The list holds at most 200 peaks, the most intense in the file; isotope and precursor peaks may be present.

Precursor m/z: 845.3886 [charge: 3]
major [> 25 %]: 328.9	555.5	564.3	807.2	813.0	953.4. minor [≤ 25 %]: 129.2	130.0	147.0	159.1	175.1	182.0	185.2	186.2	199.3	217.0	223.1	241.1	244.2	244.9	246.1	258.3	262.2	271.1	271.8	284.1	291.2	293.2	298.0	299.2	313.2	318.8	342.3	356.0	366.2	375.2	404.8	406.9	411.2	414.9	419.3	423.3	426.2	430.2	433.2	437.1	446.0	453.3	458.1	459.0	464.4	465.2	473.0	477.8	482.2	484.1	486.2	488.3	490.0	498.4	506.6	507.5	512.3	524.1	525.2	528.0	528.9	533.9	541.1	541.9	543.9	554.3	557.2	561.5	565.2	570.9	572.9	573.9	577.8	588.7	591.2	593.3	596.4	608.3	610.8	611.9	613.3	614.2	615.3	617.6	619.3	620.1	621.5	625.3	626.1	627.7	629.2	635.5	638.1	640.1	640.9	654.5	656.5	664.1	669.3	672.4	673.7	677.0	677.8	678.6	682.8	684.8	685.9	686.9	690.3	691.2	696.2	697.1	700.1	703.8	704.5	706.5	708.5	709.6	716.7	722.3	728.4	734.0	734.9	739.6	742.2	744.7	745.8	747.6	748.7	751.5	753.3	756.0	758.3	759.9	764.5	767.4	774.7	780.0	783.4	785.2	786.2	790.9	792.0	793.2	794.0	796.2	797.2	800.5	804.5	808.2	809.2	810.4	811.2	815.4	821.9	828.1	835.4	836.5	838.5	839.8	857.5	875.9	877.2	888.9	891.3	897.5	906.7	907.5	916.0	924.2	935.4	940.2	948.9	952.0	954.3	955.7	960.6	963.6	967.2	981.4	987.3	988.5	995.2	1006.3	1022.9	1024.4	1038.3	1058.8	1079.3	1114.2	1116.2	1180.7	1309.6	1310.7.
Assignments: y1 = 175.1, y2 = 262.2, y3 = 375.2, y4 = 488.3, y5 = 625.3, y6 = 739.6, y7 = 838.5, y8 = 953.4, y11 = 1309.6, b2 = 313.2, b3 = 426.2, b5 = 656.5, b5^2 = 328.9, b7^2 = 414.9, b10^2 = 613.3, b8-H3PO4 = 897.5, b12-H3PO4^2 = 685.9, a1 = 129.2, y10 or b20^2 = 1180.7, prec-H3PO4^3 = 813.0, y5 isotope = 626.1, y8 isotope = 954.3, y11 isotope = 1310.7
Suggested sequence: RRLDDGDS(ph)DDENLDVNHIISR [0.99]
Elemental formula: C98H161N34O43P | Bonds covered: 13 of 20 | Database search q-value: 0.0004 | Organism: Saccharomyces cerevisiae

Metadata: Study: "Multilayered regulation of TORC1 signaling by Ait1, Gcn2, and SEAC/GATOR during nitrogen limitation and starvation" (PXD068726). Sample species: Saccharomyces cerevisiae. The study examines how the TORC1 regulators Ait1, Gcn2 and SEAC/GATOR tune TORC1 signalling in budding yeast as cells shift from glutamine to proline medium and then to complete nitrogen starvation. Phosphoproteomics, with total protein measured from the enrichment flow-through, is compared across mutant strains and nitrogen conditions. Protein digestion was performed with trypsin. Data were collected on Orbitrap Fusion Lumos. Low-resolution MS/MS; allow 0.5 m/z on fragment masses.